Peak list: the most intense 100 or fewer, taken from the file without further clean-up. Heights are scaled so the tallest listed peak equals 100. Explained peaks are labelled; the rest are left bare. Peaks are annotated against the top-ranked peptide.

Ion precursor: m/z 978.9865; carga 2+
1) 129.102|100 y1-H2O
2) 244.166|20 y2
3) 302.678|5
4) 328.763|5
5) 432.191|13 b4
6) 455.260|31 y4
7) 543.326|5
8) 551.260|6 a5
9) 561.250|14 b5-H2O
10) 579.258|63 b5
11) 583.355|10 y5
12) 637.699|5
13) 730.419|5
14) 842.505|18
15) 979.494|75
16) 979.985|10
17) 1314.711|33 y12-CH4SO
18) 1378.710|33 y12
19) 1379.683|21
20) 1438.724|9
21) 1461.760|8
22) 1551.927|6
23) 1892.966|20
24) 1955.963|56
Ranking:
1. DGMKFPDM[Oxidation]VHSLKPNPK (confidence 90%)
Precursor error: -0.7 ppm
Share of listed intensity explained: 56%
Cleavages seen: 5 of 16
From protein: Catalase (LOC100826491, I1HA44)
Organism: Brachypodium distachyon

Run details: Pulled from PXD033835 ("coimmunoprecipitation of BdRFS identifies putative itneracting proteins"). The biological source of the sample is Brachypodium distachyon. Recorded for this sample: material: leaf; health: healthy; extract: co-immunoprecipitation eluate, in-gel trypsin digest. Digested with trypsin. These spectra were measured on Q Exactive HF. Peaks come from MaxQuant's processed lists, in which most multiply charged fragments are given as 1+.